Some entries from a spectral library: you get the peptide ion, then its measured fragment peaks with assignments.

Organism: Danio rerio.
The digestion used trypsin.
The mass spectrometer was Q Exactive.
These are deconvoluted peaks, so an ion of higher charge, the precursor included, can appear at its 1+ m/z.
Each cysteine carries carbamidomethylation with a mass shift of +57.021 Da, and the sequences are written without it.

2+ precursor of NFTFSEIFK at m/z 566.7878
102.055 4 Imm-E
120.081 100 Imm-F
129.102 15 y1-H2O
130.065 21
130.086 9 y1-NH3
136.075 5
147.113 20 y1
157.076 4
165.048 28
172.075 7
175.087 21
176.108 4
199.071 4 SE-H2O internal
217.081 4 SE internal
217.098 33
221.128 14 FT-CO internal
234.124 93 a2
245.092 10 b2-NH3
249.124 12 FT internal
262.118 18 b2
294.181 37 y2
301.125 5
329.114 4
330.166 9 SEI internal
345.154 7 b3-H2O
346.139 9 b3-NH3
363.167 7 b3
364.151 6 FSE internal
406.176 4
407.265 14 y3
447.187 13
465.198 11 TFSE internal
516.260 5
536.300 5
550.270 5
623.342 24 y5
759.358 9
770.408 35 y6
871.453 59 y7
1028.504 11
Estimated confidence: near certain, 99%

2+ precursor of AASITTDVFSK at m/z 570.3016
101.071 11
110.071 12
115.087 37 a2
120.081 61 Imm-F
129.102 33 y1-H2O
130.086 12 y1-NH3
136.076 38
143.082 39 b2
147.113 23 y1
173.128 51
175.119 15
183.112 12
185.092 12
199.180 18
201.123 42
212.102 19 b3-H2O
229.118 52
230.114 24 b3
233.131 15
233.164 45
234.144 16 y2
261.159 12
272.171 24
284.057 19
342.202 36
344.142 20
362.203 15
381.213 13 y3
419.226 17
520.273 33
615.304 11
683.334 81
696.353 14 y6
716.353 16
796.423 28
797.407 100 y7
879.423 58
910.497 32 y8
997.515 16 y9
1024.528 33
Estimated confidence: near certain, 99%

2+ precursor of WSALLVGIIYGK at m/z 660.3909
110.072 7
120.081 34
129.102 17 y1-H2O
130.065 41
132.081 18
136.076 57 Imm-Y
147.112 13 y1
156.081 10
157.076 7
159.092 100 Imm-W
165.048 26
169.133 7
170.060 18
175.119 8
199.181 9
201.124 8
204.134 19 y2
229.095 10
244.165 10
256.108 19 b2-H2O
257.091 15
270.181 8 LVG internal
272.160 12 SAL internal
274.118 15 b2
284.196 12 GII internal
300.133 13
327.145 37 b3-H2O
345.157 15 b3
367.197 44 y3
383.266 12 LLVG internal
441.211 7
480.281 18 y4
650.386 45 y6
749.455 42 y7
806.357 10
862.534 34 y8
953.421 7
975.620 17 y9
1046.660 27 y10
1133.688 22 y11
Estimated confidence: near certain, 99%

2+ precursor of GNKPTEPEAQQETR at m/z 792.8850
127.898 3
129.102 81
133.825 3
155.349 3
175.119 10 y1
183.076 9
183.492 3
196.571 3
199.108 3 PT internal
210.836 3
215.416 3
217.081 5
226.118 25
260.122 4
265.129 15
267.894 3
282.156 6 b3-H2O
283.139 17 b3-NH3
387.031 3
435.630 4
492.295 5
499.595 3
515.331 8
533.262 3 y4
561.271 3
610.282 3 b6-NH3
627.304 8 b6
644.328 4
729.375 5
775.371 10
784.375 6 parent-NH3^2+
958.456 70 y8
1087.489 6 y9
1188.553 10 y10
1257.854 4
1285.590 15
1285.602 100 y11
1413.682 18 y12
Estimated confidence: near certain, 99%